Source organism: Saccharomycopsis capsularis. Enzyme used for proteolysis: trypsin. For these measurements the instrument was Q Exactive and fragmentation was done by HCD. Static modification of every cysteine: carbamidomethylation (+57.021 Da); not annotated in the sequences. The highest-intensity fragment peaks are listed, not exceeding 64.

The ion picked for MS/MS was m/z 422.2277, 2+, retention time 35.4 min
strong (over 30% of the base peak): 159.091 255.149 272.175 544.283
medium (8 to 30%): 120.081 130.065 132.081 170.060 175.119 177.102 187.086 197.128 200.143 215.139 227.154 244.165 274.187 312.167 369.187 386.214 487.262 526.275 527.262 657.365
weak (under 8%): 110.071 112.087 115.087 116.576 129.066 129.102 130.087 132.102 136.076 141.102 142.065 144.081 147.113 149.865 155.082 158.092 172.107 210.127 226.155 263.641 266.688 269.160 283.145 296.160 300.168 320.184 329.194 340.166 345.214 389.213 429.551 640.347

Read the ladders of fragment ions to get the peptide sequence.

Precursor m/z 422.2277 at 2+ works out to 842.441 Da neutral mass.

The y series is read from the C-terminus and starts from water plus a proton (19.018):
y1 175.119: +156.101 = R
y3 329.194: +154.075 = possibly G + P (order not shown)
y4 386.214: +57.020 = G
y5 487.262: +101.048 = T
y6 544.283: +57.021 = G
y7 657.365: +113.082 = L/I
Subtract the last y ion from the whole peptide (MH+): 186.08 = W

Result: WLGTG<154.075>R, incomplete where a mass is shown. Each L may be isoleucine.

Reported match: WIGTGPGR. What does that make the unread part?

154.075 = PG (calculated 154.074)
Total: 842.440 Da calculated, 842.441 Da from the precursor.

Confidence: 0.99
Ions assigned: {"imm R-NH3": 112.087, "int GP": 155.082, "y1-NH3": 158.092, "imm W": 159.091, "y1": 175.119, "y6-H2O++": 263.641, "a2": 272.175, "b2": 300.168, "y3-NH3": 312.167, "y7-H2O++": 320.184, "y3": 329.194, "y4-NH3": 369.187, "y4": 386.214, "y5": 487.262, "y6-H2O": 526.275, "y6": 544.283, "y7": 657.365}